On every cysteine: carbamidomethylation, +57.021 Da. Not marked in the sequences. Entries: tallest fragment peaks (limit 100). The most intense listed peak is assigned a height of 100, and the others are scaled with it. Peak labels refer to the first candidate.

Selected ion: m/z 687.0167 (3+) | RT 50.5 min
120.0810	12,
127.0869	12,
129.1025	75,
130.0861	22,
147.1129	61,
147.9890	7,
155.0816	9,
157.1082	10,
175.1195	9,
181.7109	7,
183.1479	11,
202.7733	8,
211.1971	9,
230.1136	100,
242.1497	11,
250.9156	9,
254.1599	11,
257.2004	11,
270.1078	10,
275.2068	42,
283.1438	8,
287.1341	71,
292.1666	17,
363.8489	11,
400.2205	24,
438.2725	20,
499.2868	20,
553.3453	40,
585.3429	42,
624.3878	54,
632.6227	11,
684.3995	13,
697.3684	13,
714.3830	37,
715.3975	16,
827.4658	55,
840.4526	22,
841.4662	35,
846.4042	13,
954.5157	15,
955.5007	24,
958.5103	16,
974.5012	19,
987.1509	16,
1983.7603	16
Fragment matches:
120.0810: imm F
129.1025: y1-H2O
130.0861: y1-NH3
147.1129: y1
175.1195: b3-H2O^2+
254.1599: b2
275.2068: y2
292.1666: internal YK
438.2725: y3
553.3453: b5
585.3429: y4
624.3878: b6
697.3684: y5-NH3
714.3830: y5
827.4658: y6
840.4526: b8
954.5157: b9
958.5103: y7
Hits:
1. RPLSVATDNM(+15.99)MLEFYKK: weak
2. RPLSVATDNMM(+15.99)LEFYKK: weak
Too few site-determining ions to place the modification firmly.
Protein: Rho GTPase-activating protein 44 (ARHGAP44, Q17R89) | Position in protein: 490-506 | Neutral mass: 2058.028 Da

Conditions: The sample analysed here came from Homo sapiens. Proteins were proteolysed with trypsin. The spectra were recorded with HCD fragmentation.